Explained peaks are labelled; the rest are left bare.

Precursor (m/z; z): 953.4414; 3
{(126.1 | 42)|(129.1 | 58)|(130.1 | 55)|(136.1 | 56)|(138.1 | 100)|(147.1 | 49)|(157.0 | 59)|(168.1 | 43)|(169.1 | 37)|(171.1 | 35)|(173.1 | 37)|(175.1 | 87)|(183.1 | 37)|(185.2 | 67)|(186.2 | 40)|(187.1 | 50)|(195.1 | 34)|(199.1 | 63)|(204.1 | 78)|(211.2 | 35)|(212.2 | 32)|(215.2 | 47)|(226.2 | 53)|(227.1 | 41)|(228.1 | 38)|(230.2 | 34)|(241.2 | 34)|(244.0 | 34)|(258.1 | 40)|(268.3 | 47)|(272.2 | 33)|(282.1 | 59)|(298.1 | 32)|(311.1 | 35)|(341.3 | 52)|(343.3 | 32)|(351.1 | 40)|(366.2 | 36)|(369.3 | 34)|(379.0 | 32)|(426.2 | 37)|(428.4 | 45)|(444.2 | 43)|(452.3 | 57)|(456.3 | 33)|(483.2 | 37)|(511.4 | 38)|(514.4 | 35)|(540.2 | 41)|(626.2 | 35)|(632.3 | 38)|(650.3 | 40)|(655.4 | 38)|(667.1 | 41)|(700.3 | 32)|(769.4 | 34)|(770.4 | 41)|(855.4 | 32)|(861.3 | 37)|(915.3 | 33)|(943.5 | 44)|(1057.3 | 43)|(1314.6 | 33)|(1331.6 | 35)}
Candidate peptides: unassigned
Neutral mass: 2857.302 Da

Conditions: The sample derives from Mus musculus. Run on Orbitrap Fusion Lumos. MS2 resolution: low (0.5 m/z tolerance).